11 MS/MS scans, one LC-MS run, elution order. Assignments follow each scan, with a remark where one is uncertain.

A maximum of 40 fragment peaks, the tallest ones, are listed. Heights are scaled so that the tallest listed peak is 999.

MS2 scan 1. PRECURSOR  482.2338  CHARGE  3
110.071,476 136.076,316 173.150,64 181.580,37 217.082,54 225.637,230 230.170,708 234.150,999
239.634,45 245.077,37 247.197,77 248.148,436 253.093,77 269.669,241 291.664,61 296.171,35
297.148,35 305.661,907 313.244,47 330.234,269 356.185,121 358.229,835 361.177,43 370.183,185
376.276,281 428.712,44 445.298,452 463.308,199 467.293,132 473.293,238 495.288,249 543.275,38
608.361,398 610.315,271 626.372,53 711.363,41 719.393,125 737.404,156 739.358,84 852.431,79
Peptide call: (+229.16)-QHDEYS(+79.97)K(+229.16) (high)
Elemental formula: C54[13C]8H96N13[15N]2O22P; Mass error: -0.4 ppm; Explained intensity: 72%; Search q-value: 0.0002; Neutral mass: 1443.680 Da; Residues whose order the peaks leave open: none
Peak identities: 305.661: b3^2, 358.229: b1, 230.170: cleaved tag, 110.071: imm(H), 445.298: y2-H3PO4, 248.148: b2^2, 608.361: y3-H3PO4, 136.076: imm(Y), 376.276: y1, 610.315: b3, 330.234: a1, 495.288: b2, 370.183: b4^2, 737.404: y4-H3PO4, 467.293: a2, 739.358: b4, 852.431: y5-H3PO4, 253.093: internal HD, 217.082: internal DE-CO, 239.634: b2-NH3^2, 361.177: b4-H2O^2, 711.363: a4, 543.275: y2, 245.077: internal DE, 297.148: b3-NH3^2

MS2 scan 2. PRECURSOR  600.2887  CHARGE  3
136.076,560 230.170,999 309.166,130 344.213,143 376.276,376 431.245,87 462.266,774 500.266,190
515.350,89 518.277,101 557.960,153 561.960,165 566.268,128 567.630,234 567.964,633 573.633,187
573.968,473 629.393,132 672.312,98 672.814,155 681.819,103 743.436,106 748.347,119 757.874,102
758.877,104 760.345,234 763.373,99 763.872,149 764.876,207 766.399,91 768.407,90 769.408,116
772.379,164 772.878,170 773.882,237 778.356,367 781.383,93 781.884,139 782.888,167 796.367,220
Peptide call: (+229.16)-GGSS(+79.97)YDYNNRK(+229.16) (low) / (+229.16)-GGSSYDY(+79.97)NNRK(+229.16) (low) / (+229.16)-GGSSY(+79.97)DYNNRK(+229.16) (very low)
Neutral mass: 1797.844 Da
Peak identities under the best match: 230.170: cleaved tag, 462.266: y5^2, 136.076: imm(Y), 376.276: y1, 778.356: b6-H3PO4, 567.630: precursor-H3PO4^3, 500.266: b4-H3PO4, 344.213: b2, 629.393: y3-NH3, 743.436: y4-NH3, 515.350: y2-NH3, 431.245: b3

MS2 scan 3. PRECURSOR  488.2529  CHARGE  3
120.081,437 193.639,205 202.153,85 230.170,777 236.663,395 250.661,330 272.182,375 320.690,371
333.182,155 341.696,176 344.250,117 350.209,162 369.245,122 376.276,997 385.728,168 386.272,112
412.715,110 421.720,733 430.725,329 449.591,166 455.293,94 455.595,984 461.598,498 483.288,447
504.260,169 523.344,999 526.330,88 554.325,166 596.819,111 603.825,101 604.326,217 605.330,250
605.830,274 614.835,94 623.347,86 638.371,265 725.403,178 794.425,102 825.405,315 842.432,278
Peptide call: (+229.16)-RNAS(+79.97)SDFK(+229.16) (high)
Elemental formula: C54[13C]8H102N15[15N]2O21P; Mass error: -1.0 ppm; Explained intensity: 61%; Neutral mass: 1461.737 Da; Residues whose order the peaks leave open: A3-S4
Peak identities: 523.344: y2, 376.276: y1, 455.595: precursor-H3PO4^3, 230.170: cleaved tag, 421.720: b6-H3PO4^2, 483.288: b2-NH3, 120.081: imm(F), 320.690: b4-H3PO4^2, 250.661: b2^2, 842.432: b6-H3PO4, 638.371: y3, 193.639: b1^2, 725.403: y4, 554.325: b3-NH3, 386.272: b1, 794.425: y5-H3PO4

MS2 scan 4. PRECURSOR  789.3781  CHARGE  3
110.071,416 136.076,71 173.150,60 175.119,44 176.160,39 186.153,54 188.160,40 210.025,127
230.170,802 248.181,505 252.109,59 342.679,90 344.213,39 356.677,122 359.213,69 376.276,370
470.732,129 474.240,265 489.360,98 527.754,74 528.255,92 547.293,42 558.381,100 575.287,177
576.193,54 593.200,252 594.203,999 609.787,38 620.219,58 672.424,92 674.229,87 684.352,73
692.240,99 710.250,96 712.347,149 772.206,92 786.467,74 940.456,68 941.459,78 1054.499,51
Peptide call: (+229.16)-EDTHLDNYQHNNS(+79.97)IK(+229.16) (high)
Elemental formula: C92[13C]8H155N26[15N]2O36P; Mass error: +0.8 ppm; Explained intensity: 55%; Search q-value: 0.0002; Neutral mass: 2365.112 Da; Residues whose order the peaks leave open: L5-D6, Y8-S13
Peak identities: 230.170: cleaved tag, 110.071: imm(H), 376.276: y1, 474.240: b2, 575.287: b3, 712.347: b4, 470.732: b6^2, 356.677: b4^2, 558.381: y3-H3PO4, 489.360: y2, 528.255: b7^2 isotope, 672.424: y4-H3PO4, 941.459: b6 isotope, 527.754: b7^2, 786.467: y5-H3PO4, 684.352: a4, 136.076: imm(Y), 359.213: b1, 940.456: b6, 1054.499: b7, 547.293: a3

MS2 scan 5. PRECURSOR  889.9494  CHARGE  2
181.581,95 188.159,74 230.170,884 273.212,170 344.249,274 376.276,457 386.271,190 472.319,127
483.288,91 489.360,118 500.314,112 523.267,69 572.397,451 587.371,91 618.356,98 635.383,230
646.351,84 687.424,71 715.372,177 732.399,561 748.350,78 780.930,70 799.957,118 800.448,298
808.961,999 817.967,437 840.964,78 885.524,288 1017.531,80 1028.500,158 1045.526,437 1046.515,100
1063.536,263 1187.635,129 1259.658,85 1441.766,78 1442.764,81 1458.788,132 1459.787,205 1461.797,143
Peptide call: (+229.16)-RNYS(+79.97)PTDM(+15.99)IK(+229.16) (medium) / (+229.16)-RNYSPT(+79.97)DM(+15.99)IK(+229.16) (very low)
Neutral mass: 1777.884 Da
Peak identities under the best match: 230.170: cleaved tag, 732.399: b4-H3PO4, 376.276: y1, 572.397: y3-CH4SO, 1045.526: b7-H3PO4, 885.524: y6-CH4SO, 635.383: a3, 386.271: b1, 472.319: a2, 489.360: y2, 500.314: b2, 483.288: b2-NH3, 646.351: b3-NH3, 840.964: precursor-H3PO4^2, 687.424: y4-CH4SO, 523.267: b7-H3PO4^2

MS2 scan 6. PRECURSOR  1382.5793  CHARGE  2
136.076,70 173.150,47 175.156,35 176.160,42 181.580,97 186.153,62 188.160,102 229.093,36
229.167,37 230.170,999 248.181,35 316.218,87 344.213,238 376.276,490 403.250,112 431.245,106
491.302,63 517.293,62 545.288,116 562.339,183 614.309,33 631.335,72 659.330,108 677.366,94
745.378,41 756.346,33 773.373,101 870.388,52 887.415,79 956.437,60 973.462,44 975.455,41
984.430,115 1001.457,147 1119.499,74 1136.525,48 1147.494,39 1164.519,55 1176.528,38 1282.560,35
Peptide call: (+229.16)-NSNNNNNYYYSNS(+79.97)NDDADK(+229.16) (medium) / (+229.16)-NSNNNNNYYYS(+79.97)NSNDDADK(+229.16) (very low) / (+229.16)-NSNNNNNYYY(+79.97)SNSNDDADK(+229.16) (very low)
Neutral mass: 2763.144 Da
Peak identities under the best match: 230.170: cleaved tag, 376.276: y1, 344.213: b1, 562.339: y3, 1001.457: b7, 545.288: b3, 984.430: b7-NH3, 403.250: a2, 659.330: b4, 431.245: b2, 773.373: b5, 677.366: y4, 316.218: a1, 887.415: b6, 631.335: a4, 136.076: imm(Y), 491.302: y2, 517.293: a3, 1164.519: b8, 870.388: b6-NH3, 1136.525: a8, 973.462: a7, 975.455: y7-H3PO4, 745.378: a5, 1147.494: b8-NH3, 1176.528: y9-H3PO4, 229.093: internal NN, 756.346: b5-NH3

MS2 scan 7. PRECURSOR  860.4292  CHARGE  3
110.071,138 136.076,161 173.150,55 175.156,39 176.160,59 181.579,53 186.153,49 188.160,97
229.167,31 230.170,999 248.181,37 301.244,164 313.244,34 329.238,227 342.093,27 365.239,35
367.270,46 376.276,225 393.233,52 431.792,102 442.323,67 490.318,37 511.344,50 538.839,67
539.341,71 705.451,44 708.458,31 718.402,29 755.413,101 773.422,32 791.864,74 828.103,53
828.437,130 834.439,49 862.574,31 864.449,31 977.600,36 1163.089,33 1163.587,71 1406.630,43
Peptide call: (+229.16)-VIS(+79.97)EDYENEDVDEK(+229.16)K(+229.16) (medium) / (+229.16)-VISEDY(+79.97)ENEDVDEK(+229.16)K(+229.16) (very low)
Neutral mass: 2578.266 Da
Peak identities under the best match: 230.170: cleaved tag, 329.238: b1, 376.276: y1, 301.244: a1, 136.076: imm(Y), 431.792: y3^2, 755.413: b5-H3PO4, 539.341: y5^2 isotope, 442.323: b2, 538.839: y5^2, 511.344: b3-H3PO4, 367.270: y2^2, 977.600: y4, 862.574: y3

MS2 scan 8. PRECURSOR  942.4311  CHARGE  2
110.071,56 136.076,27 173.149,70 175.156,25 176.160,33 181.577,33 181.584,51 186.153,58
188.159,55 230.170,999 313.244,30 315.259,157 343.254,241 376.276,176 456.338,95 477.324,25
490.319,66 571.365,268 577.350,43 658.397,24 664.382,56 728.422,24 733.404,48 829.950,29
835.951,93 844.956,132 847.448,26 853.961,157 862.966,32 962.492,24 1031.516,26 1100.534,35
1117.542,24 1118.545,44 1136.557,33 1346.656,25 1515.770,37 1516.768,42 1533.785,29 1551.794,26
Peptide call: (+229.16)-LLDSS(+79.97)NNS(+79.97)SSNK(+229.16) (fairly high)
Elemental formula: C65[13C]8H126N18[15N]2O33P2; Mass error: -0.2 ppm; Explained intensity: 63%; Neutral mass: 1882.848 Da; Residues whose order the peaks leave open: S5-S8
Peak identities: 230.170: cleaved tag, 571.365: b3, 343.254: b1, 376.276: y1, 315.259: a1, 456.338: b2, 490.319: y2, 664.382: y4, 733.404: y5-H3PO4, 577.350: y3, 847.448: y6-H3PO4, 658.397: b4

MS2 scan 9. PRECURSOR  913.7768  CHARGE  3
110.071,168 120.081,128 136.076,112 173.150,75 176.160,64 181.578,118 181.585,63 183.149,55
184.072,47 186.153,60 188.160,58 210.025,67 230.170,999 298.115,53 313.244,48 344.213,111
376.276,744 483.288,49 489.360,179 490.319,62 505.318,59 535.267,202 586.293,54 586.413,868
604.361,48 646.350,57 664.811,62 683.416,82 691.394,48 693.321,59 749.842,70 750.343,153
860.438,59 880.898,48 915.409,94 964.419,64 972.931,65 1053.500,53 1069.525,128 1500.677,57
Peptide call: (+229.16)-NRYYQDEEGNFNS(+79.97)NIPIK(+229.16) (fairly high)
Elemental formula: C112[13C]8H182N29[15N]2O40P; Mass error: -0.8 ppm; Explained intensity: 65%; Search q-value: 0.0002; Neutral mass: 2738.309 Da; Residues whose order the peaks leave open: R2-D6, E7-N10, F11-I15
Peak identities: 230.170: cleaved tag, 586.413: y3, 376.276: y1, 535.267: b6^2, 489.360: y2, 1069.525: b6, 120.081: imm(F), 136.076: imm(Y), 344.213: b1, 749.842: b10^2, 646.350: b3-NH3, 483.288: b2-NH3

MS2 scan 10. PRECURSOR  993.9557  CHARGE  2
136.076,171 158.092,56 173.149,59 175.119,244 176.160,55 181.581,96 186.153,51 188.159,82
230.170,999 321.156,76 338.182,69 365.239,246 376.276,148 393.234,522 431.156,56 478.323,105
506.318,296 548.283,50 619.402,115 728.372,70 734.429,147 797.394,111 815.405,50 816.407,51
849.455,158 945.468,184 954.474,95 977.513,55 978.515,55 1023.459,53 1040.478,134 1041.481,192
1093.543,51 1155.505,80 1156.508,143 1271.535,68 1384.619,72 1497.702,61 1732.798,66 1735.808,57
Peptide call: (+229.16)-YIIDDQDS(+79.97)YNLYR (high)
Elemental formula: C83[13C]4H129N19[15N]O31P; Mass error: -0.3 ppm; Explained intensity: 69%; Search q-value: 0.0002; Neutral mass: 1985.897 Da; Residues whose order the peaks leave open: D7-S8, Y9-L11
Peak identities: 230.170: cleaved tag, 393.234: b1, 506.318: b2, 365.239: a1, 175.119: y1, 136.076: imm(Y), 849.455: b5, 734.429: b4, 1040.478: y8-H3PO4, 619.402: b3, 797.394: y6-H3PO4, 478.323: a2, 1155.505: y9-H3PO4, 321.156: y2-NH3, 728.372: y5, 338.182: y2, 158.092: y1-NH3, 978.515: b6 isotope, 977.513: b6, 548.283: y4-NH3

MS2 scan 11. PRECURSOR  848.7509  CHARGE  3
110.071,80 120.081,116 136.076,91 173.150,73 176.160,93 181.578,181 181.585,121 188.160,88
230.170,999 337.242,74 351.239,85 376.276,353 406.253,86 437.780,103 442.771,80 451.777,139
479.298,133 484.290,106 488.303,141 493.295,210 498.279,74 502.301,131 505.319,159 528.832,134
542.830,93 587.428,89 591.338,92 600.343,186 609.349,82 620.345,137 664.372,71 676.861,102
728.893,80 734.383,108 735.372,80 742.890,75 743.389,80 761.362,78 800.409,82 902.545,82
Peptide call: (+229.16)-REPNISS(+79.97)FIDNLNDDEK(+229.16) (low) / (+229.16)-REPNIS(+79.97)SFIDNLNDDEK(+229.16) (low)
Neutral mass: 2543.231 Da
Peak identities under the best match: 230.170: cleaved tag, 376.276: y1, 505.319: y2, 620.345: y3, 120.081: imm(F), 735.372: y4, 743.389: b11-H3PO4^2 isotope, 742.890: b11-H3PO4^2, 498.279: b2-NH3

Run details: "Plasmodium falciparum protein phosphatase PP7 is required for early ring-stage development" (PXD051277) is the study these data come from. The specimen is from Plasmodium falciparum 3D7. The study examines the role of the calcium-dependent phosphatase PP7 in asexual blood-stage Plasmodium falciparum using a rapamycin-inducible DiCre gene disruption line. Schizonts from vehicle (DMSO) and rapamycin-treated PP7-HA:loxP parasites (five replicates each) were pooled into one TMT10plex set for phosphoproteomics, so each run mixes both conditions. The sample: strain: 3D7 DiCre PP7-HA:loxP; material: schizonts (saponin-lysed parasite pellet); medium: RPMI 1640 with Albumax II in human erythrocytes; extract: SMOAC phosphopeptide enrichment, basic reversed-phase fractionation; tmt channels: vehicle (DMSO) vs rapamycin-induced PP7 disruption, 5 each; fraction: fraction 4. enzyme=trypsin. Fragmentation: HCD; instrument: Orbitrap Eclipse.